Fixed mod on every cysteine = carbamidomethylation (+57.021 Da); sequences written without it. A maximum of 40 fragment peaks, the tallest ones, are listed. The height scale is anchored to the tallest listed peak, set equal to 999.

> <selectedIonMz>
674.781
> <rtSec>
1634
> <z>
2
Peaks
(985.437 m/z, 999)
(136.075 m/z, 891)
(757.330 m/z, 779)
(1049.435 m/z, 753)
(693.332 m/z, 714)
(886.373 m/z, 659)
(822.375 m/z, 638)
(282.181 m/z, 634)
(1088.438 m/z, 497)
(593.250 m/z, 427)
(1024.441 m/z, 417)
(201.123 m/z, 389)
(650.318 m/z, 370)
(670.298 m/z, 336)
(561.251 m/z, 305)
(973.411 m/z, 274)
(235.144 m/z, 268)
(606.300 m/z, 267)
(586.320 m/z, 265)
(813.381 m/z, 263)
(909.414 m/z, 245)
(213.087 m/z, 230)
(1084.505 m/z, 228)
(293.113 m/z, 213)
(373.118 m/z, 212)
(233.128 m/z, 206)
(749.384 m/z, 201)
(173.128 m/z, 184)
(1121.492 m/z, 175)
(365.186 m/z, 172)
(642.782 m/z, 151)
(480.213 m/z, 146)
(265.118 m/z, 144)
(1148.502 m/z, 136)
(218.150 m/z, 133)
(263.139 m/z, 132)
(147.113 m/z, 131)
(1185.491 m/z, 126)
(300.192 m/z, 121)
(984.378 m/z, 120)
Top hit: YPDCYGIDM(ox)AK
Estimated confidence: 99%
Mods: oxidation on M9
Chemical formula: C58H85N13O20S2
Theoretical neutral mass: 1347.5475 Da
Intensity explained: 45%
Bonds covered: 9 of 10
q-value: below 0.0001
Fragment annotation: y1 = 147.113; y2 = 218.150; y3 = 365.186; y4 = 480.213; y6 = 650.318; y7 = 813.381; y8 = 973.411; y9 = 1088.438; y10 = 1185.491; y10 2+ = 593.250; b8 = 984.378; y2-NH3 = 201.123; y6-CH4SO = 586.320; y7-CH4SO = 749.384; y8-CH4SO = 909.414; y9-CH4SO = 1024.441; y10-CH4SO = 1121.492; y10-CH4SO 2+ = 561.251; a2 = 233.128; prec-CH4SO 2+ = 642.782; int PDC = 373.118; imm. Y = 136.075
Probable co-eluting peptide: LSVYESGYQM(ox)R, 2+, precursor 674.81. Ions: b3 = 300.192; y5 = 670.298; y6 = 757.330; y7 = 886.373; y8 = 1049.435; y9 = 1148.502

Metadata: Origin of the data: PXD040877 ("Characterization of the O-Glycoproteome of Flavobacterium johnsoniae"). Derived from Flavobacterium johnsoniae UW101. Protease for the digest: trypsin. Recorded on Orbitrap Fusion Lumos.